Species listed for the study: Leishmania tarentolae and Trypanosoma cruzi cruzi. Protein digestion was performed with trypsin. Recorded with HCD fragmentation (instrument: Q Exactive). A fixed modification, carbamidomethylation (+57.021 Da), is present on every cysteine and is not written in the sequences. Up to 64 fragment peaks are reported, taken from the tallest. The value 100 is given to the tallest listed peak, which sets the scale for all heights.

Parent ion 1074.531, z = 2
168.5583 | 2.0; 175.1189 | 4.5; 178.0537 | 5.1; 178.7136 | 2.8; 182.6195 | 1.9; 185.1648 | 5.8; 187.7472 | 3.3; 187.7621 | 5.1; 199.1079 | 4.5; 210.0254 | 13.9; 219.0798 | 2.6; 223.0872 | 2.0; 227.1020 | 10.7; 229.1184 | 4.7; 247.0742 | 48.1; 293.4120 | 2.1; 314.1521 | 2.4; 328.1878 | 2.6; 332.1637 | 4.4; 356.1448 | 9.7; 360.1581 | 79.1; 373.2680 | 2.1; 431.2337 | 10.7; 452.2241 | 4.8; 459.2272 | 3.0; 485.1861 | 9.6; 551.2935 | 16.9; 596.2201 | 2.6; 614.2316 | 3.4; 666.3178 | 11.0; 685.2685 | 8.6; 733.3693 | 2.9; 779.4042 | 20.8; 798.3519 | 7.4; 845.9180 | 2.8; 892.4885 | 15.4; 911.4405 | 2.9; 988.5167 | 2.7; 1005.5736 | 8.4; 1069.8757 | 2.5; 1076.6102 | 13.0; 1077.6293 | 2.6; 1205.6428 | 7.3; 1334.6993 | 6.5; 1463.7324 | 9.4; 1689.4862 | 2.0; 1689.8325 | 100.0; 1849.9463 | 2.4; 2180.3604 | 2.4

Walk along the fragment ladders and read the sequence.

The precursor, m/z 1074.531 with charge state 2+, has neutral mass 2147.047 Da.

y ions: C-terminus first, starting mass water plus a proton (19.018):
y1 175.1189: +156.1011 = R
y3 452.2241: +277.1052 = perhaps N + Y (order unknown)
y4 551.2935: +99.0694 = V
y5 666.3178: +115.0243 = D
y6 779.4042: +113.0864 = L/I
y7 892.4885: +113.0843 = L/I
y8 1005.5736: +113.0851 = L/I
y9 1076.6102: +71.0366 = A
y10 1205.6428: +129.0326 = E
y11 1334.6993: +129.0565 = E
y12 1463.7324: +129.0331 = E
y14 1689.8325: +226.1001 = perhaps E + P (order unknown)
Gap from the last y ion to MH+: 458.22 = an unresolved gap

From the N-terminus, the b series, with one proton (1.007) as its origin:
b2 247.0742: +246.0669 = perhaps D + M (order unknown)
b3 360.1581: +113.0839 = L/I
b4 459.2272: +99.0691 = V

Sequence with mass gaps: (246.0669 Da)LV(226.1001 Da)EEEALLLDV(277.1052 Da)R. Any L could be I.

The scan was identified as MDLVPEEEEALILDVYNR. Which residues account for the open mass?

The gap of 246.0669 is MD, calculated 246.067.
The gap of 226.1001 is PE, calculated 226.095.
The gap of 277.1052 is YN, calculated 277.106.
Total: 2147.046 Da calculated, 2147.047 Da from the precursor.

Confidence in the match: confident, 99%
Peaks accounted for:
y1+	175.12
internal PE-CO	199.11
a2+	219.08
internal PE	227.10
internal DL	229.12
b2+	247.07
internal DLV	328.19
a3+	332.16
internal PEE	356.14
b3+	360.16
a4+	431.23
y3+	452.22
b4+	459.23
internal PEEE	485.19
y4+	551.29
internal PEEEE	614.23
y5+	666.32
internal PEEEEA	685.27
y6+	779.40
y7+	892.49
y8+	1005.57
y9+	1076.61
y10+	1205.64
y11+	1334.70
y12+	1463.73
y14+	1689.83